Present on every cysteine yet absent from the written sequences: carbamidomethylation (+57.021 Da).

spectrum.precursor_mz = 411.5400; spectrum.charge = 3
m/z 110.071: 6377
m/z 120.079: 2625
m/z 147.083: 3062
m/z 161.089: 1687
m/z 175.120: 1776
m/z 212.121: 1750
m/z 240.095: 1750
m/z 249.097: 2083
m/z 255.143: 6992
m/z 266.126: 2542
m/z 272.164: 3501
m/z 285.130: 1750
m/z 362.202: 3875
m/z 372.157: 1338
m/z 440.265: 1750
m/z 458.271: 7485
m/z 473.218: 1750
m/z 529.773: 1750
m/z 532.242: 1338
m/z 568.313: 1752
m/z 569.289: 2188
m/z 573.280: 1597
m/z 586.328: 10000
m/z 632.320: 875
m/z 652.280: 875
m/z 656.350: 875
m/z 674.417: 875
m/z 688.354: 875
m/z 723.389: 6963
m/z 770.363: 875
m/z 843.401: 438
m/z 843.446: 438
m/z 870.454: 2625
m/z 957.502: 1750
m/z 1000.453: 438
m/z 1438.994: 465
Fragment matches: 110.07 immonium H; 120.08 immonium F; 175.12 y1; 255.14 y2-NH3; 266.13 int(HQ); 362.20 y6^2; 440.27 y4-H2O; 458.27 y4; 473.22 int(TSFH); 529.77 y9^2; 568.31 y5-H2O; 573.28 y10^2; 586.33 y5; 723.39 y6; 870.45 y7; 957.50 y8
Proposed peptides:
- SSTSFHQSVPR | 0.99
Molecular formula: C52H81N17O18; Monoisotopic mass: 1231.5945 Da; Error: +2.9 ppm; Matched intensity: 69%; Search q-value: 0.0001; Precursor neutral mass: 1231.598 Da; Order not fixed by the main ion series: S8-P10

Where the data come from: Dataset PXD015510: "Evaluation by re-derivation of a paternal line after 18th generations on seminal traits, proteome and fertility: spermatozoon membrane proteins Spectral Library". The biological source of the sample is Oryctolagus cuniculus cuniculus. Sample details: strain: paternal line R; material: spermatozoa. Enzyme: trypsin. Recorded on TripleTOF 5600.